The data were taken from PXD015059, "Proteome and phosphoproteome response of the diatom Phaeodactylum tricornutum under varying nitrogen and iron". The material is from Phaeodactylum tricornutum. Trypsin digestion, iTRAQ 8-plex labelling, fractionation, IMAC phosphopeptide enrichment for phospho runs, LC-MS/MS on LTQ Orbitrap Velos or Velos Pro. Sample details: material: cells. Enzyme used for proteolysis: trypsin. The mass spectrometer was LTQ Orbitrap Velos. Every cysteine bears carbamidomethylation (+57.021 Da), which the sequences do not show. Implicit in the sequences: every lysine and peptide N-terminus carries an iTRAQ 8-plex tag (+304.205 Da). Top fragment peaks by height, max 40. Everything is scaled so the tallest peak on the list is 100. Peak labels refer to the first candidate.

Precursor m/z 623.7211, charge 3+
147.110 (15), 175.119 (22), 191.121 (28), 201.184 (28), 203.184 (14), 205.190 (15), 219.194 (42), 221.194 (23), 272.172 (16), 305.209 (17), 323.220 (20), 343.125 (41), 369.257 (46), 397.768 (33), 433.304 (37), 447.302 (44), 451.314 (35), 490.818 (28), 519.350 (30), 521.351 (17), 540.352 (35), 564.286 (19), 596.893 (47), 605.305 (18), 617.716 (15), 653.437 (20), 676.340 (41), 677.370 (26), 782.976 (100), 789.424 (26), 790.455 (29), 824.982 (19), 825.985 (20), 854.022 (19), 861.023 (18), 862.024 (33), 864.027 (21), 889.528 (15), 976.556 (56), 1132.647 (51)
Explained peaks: [(976.556, "y8"), (1132.647, "y10"), (596.893, "b6^2"), (369.257, "b1^2"), (447.302, "b3^2"), (540.352, "b5^2"), (397.768, "b2^2"), (790.455, "y6"), (490.818, "b4^2"), (677.370, "y5"), (175.119, "y1"), (653.437, "b7^2"), (564.286, "y4"), (305.209, "cleaved tag"), (617.716, "prec-H2O^3"), (889.528, "y7")]
Rank 1: KGVSVLLFNQR
Certainty: high
Elemental formula: C71[13C]14H145N23[15N]2O21
Error: -2.3 ppm
Intensity explained: 43%
From protein: RNA helicase (PHATRDRAFT_27821, B7G0R3)
Position in protein: 532-542